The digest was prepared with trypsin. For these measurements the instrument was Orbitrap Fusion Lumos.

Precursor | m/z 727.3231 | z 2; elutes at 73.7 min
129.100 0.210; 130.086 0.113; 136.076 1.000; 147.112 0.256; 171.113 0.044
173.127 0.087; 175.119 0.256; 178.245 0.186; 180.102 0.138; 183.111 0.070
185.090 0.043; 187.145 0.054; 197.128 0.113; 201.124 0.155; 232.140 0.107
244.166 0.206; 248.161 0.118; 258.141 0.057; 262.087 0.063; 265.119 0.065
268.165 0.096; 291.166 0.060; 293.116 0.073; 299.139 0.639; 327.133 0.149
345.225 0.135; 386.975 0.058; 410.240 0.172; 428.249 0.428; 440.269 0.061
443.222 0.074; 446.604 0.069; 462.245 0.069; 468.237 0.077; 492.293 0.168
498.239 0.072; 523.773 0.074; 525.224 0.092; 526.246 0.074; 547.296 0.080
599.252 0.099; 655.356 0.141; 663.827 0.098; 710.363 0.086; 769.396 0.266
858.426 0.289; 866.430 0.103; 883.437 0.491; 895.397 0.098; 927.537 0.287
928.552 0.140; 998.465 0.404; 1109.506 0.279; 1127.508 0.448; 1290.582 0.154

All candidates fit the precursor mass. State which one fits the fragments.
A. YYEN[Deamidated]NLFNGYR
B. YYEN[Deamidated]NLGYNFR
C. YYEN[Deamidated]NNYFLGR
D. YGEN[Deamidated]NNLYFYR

Choose C, YYEN[Deamidated]NNYFLGR.

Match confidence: 98%
Peak identities: 136.08 is imm(Y) | 171.11 is LG internal | 175.12 is y1 | 232.14 is y2 | 299.14 is a2 | 327.13 is b2 | 345.23 is y3 | 492.29 is y4 | 655.36 is y5 | 769.40 is y6 | 883.44 is y7 | 998.47 is y8 | 1109.51 is y9-H2O | 1127.51 is y9 | 1290.58 is y10